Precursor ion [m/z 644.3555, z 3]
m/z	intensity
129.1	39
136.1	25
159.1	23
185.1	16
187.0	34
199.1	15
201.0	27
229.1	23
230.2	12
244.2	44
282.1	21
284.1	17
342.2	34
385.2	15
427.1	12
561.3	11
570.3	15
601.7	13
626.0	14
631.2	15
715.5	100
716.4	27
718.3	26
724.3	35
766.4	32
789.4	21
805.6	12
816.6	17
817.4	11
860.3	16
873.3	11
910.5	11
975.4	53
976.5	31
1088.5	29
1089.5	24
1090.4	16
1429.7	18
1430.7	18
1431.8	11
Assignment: VSLTTPMLIDAASASTKPK
Match probability: 0.99
Monoisotopic mass: 1930.0445 Da
Error: +0.1 ppm
Backbone bonds with an ion: 12 of 18
Precursor neutral mass: 1930.045 Da
Order not fixed by the main ion series: V1-S2, P6-M7, A14-K17, P18-K19
Assignments: y2 at 244.2; y6 at 631.2; y7 at 718.3; y8 at 789.4; y9 at 860.3; y10 at 975.4; y11 at 1088.5; y12^2 at 601.7; y14 at 1429.7; y14^2 at 715.5; y15^2 at 766.4; y16^2 at 816.6; y17^2 at 873.3; b2 at 187.0; b4^2 at 201.0; y1-H2O at 129.1; b3-H2O at 282.1; a2 at 159.1; y10+i at 976.5; y11+i at 1089.5

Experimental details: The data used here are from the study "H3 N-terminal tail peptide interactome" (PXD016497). Sample origin: Xenopus laevis. Conditions of this sample: material: egg extract; extract: biotinylated H3.3 N-terminal tail peptide pull-down, streptavidin beads. For digestion, trypsin was used. Instrument used: Orbitrap Fusion. Fragmentation used: HCD. Fragments were measured at unit resolution, so match them within 0.5 m/z.